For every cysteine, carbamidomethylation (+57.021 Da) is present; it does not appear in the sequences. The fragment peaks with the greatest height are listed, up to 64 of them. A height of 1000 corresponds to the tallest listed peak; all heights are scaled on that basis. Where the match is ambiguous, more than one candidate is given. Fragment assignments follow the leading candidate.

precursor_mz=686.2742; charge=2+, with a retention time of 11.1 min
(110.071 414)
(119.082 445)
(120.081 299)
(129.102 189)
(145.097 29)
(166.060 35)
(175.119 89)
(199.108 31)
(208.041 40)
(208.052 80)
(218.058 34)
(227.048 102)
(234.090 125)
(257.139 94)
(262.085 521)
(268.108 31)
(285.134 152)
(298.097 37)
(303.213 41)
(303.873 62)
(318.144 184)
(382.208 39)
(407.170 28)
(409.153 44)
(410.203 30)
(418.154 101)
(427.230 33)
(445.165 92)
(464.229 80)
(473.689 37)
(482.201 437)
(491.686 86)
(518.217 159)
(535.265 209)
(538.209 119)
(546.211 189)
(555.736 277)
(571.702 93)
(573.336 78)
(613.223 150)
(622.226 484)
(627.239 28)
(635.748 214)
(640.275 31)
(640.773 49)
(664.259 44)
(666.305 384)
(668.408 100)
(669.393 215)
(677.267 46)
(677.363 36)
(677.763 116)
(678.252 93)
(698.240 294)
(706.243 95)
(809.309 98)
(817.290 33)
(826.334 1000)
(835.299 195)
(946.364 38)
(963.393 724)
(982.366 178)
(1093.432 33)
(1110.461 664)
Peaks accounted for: none made
Putative peptide: no peptide assigned

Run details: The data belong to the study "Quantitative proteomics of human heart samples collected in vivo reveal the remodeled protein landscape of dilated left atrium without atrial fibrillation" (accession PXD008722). The sample originates from Homo sapiens. Experimental condition: material: right atrium biopsy; clinical group: mitral valve regurgitation; fraction: 9. Peptides were generated by digestion with trypsin. Precursors were fragmented using HCD; instrument: Q Exactive.